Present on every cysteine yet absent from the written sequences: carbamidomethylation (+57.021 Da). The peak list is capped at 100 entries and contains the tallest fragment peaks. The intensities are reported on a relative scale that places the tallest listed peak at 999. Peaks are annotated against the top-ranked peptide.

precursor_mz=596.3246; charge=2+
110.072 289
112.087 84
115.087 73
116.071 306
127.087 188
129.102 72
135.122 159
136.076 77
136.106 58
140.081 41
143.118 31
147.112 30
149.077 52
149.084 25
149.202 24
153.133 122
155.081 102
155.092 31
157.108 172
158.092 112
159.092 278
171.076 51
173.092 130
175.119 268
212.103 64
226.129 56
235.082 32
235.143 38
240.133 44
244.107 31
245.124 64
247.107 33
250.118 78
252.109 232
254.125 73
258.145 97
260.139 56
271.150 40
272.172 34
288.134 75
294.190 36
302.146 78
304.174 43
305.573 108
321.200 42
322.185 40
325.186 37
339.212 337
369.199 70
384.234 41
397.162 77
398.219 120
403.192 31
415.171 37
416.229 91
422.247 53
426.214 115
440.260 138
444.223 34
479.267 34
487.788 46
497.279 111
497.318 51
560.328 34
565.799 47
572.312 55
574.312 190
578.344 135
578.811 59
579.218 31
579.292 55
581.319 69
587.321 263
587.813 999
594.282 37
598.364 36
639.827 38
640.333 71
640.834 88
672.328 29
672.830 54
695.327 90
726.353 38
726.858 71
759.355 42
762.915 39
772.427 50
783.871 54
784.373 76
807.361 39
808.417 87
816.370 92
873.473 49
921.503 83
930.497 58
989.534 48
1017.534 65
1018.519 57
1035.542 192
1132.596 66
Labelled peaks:
175.119 → y(1) +R
254.125 → y(5)^2+
594.282 → y(6) +S
695.327 → y(7) +T
808.417 → y(8) +L
921.503 → y(9) +I
1035.542 → y(10) +N
271.150 → b(2) +RN
384.234 → b(3) +I
497.318 → b(4) +L
598.364 → b(5) +T
772.427 → b(7) +SS
873.473 → b(8) +T
930.497 → b(9) +G
1017.534 → b(10) +S
157.108 → y(1)-H2O
158.092 → y(1)-NH3
245.124 → y(2)-NH3
302.146 → y(3)-NH3
403.192 → y(4)-NH3
1018.519 → y(10)-NH3
989.534 → a(10)
587.321 → precursor-H2O^2+
587.813 → precursor-NH3^2+
112.087 → R-NH3 immonium
Candidate peptides:
  RNILTSSTGSR (99%)
Mods: none | Formula: C47H86N18O18 | Precursor error: -1.8 ppm | Share of listed intensity explained: 34% | Backbone bonds with an ion: 10 of 10 | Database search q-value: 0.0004 | Protein match: Collagen alpha-3(VI) chain (Col6a3, E9PWQ3) | Protein positions: 1114-1124 | Organism: Mus musculus | Peptide ends: one end was not made by the enzyme

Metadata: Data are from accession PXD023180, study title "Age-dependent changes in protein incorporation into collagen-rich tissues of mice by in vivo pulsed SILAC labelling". Organism: Mus musculus. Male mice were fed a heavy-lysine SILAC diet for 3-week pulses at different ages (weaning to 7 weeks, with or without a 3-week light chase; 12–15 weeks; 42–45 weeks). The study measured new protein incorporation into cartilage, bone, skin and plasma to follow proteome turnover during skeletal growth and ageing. The sample: treatment: pulsed SILAC heavy lysine diet. The digest was prepared with trypsin. Peptides were fragmented with HCD.